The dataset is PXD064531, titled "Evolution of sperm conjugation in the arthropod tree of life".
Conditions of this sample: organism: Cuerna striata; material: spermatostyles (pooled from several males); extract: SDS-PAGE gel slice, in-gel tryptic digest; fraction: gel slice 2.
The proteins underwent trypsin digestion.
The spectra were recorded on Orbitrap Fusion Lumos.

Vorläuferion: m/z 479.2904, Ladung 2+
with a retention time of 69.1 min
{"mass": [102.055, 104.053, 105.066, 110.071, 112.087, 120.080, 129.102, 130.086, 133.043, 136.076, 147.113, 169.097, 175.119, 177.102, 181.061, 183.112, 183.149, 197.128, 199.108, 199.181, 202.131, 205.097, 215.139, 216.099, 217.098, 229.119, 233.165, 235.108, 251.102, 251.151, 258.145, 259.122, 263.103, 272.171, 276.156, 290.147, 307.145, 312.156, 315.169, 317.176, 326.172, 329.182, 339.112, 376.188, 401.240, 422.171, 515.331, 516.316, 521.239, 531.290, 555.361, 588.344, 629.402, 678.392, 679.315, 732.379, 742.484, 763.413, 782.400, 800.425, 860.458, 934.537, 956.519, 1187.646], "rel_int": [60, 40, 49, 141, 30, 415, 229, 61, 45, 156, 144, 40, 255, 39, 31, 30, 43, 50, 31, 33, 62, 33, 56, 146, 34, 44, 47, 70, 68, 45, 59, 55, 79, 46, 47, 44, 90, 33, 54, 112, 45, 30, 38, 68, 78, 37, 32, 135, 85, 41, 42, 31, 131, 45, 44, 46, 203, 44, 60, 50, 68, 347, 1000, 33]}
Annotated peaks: 175.119 y1+ +R, 290.147 y2+ +D, 516.316 y4+ +IL, 629.402 y5+ +I, 742.484 y6+ +L, 216.099 b2+ +SQ, 329.182 b3+ +L, 312.156 b3-NH3+, 112.087 imm R-NH3
Possible identities:
1. SQLIILDR (0.98)
Chemical formula: C42H76N12O13; Precursor mass error: +0.8 ppm; Explained intensity: 17%; Cleavages seen: 5 of 7; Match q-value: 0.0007; Protein: Uncharacterized protein (g.36277, A0A1B6GVI9); Protein positions: 228-235; Order not fixed by the main ion series: S1-Q2